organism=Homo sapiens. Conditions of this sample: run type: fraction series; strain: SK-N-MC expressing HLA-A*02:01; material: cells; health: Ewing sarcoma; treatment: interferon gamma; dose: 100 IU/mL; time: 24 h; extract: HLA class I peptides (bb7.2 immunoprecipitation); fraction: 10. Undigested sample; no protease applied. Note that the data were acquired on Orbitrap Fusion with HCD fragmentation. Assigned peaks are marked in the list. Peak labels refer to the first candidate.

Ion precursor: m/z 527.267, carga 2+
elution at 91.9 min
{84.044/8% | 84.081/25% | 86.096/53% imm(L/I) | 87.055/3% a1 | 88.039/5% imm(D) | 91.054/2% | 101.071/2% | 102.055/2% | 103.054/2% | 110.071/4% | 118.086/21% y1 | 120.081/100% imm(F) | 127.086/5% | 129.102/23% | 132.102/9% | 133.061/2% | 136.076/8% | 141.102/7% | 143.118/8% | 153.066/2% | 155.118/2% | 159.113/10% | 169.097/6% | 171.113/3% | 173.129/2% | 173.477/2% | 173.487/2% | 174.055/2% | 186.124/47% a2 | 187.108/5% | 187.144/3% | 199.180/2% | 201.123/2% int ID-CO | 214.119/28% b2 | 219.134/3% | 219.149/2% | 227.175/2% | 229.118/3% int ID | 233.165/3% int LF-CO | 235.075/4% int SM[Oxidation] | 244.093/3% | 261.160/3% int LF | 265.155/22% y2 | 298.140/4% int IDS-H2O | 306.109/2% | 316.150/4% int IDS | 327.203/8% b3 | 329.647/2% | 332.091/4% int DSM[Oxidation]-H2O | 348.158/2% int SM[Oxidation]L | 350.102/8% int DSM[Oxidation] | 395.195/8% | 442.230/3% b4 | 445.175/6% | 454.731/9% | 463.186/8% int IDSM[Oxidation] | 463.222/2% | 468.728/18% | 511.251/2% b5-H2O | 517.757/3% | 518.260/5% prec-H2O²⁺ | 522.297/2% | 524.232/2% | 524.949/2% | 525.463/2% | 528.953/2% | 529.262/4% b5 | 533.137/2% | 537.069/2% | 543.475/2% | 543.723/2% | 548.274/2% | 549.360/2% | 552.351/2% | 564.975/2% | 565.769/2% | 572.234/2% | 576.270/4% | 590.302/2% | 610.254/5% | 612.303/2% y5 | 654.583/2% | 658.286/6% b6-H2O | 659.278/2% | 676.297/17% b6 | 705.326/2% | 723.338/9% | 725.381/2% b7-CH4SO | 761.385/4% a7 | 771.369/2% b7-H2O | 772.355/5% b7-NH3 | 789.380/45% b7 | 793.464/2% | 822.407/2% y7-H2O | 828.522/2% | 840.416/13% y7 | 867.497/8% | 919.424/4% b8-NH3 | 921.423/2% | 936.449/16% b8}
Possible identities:
1. NVIDSM[Oxidation]LFV, secure, 99%
Modifications: oxidation on M6; Calculated mass: 1052.5212 Da; Matched intensity: 63%; Bond coverage: 7 of 8; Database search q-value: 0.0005; Source protein: Structural maintenance of chromosomes protein 4 (SMC4, Q9NTJ3); Protein positions: 121-129; Observed mass: 1052.519 Da